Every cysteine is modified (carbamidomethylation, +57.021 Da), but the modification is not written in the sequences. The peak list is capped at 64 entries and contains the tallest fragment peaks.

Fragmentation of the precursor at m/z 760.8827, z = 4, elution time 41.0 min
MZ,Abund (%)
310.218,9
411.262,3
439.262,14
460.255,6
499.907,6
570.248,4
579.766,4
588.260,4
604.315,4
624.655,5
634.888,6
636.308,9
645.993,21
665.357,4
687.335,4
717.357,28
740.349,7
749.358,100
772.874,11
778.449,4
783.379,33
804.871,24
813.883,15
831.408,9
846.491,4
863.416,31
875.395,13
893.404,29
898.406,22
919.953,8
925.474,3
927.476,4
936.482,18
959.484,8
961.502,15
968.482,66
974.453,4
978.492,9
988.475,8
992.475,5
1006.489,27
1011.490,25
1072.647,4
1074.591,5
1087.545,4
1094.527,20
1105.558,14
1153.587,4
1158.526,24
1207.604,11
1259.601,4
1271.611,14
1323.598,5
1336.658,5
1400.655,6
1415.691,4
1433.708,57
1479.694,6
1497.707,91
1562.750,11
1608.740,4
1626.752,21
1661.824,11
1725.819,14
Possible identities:
* YAAISQDSGLVPIVEPEIM(+15.99)LDGEHGIDR (prob. 95%)
Modified residues: oxidation on M19
Precursor error: +5.2 ppm
Explained intensity: 74%
Measured neutral mass: 3039.502 Da
Residues the ladder does not order: Y1-G9, G22-H24, G25-D27
Peak identities:
mz,ion
460.255,y4
499.907,y13+++
579.766,y10++
636.308,y11++
645.993,y17+++
665.357,int. PIVEPE
740.349,y13-H2O++
783.379,y7
804.871,y14-H2O++
813.883,y14++
831.408,y15-CH4SO++
863.416,y15++
875.395,b9-H2O
893.404,b9
898.406,y8
919.953,y16++
936.482,y17-CH4SO++
959.484,y17-H2O++
968.482,y17++
978.492,a10
988.475,b10-H2O
1006.489,b10
1011.490,y9
1087.545,b11-H2O
1094.527,y10-CH4SO
1105.558,b11
1158.526,y10
1207.604,y11-CH4SO
1271.611,y11
1336.658,y12-CH4SO
1400.655,y12
1433.708,b27++
1479.694,y13-H2O
1497.707,y13
1562.750,y14-CH4SO
1608.740,y14-H2O
1626.752,y14
1661.824,y15-CH4SO
1725.819,y15

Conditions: Sampled organism(s): Arabidopsis thaliana. Sample details: strain: Col-0; time: 2.5 weeks growth; medium: soil, 16 hour photoperiod. Digestion was done with trypsin. MS used: Q Exactive.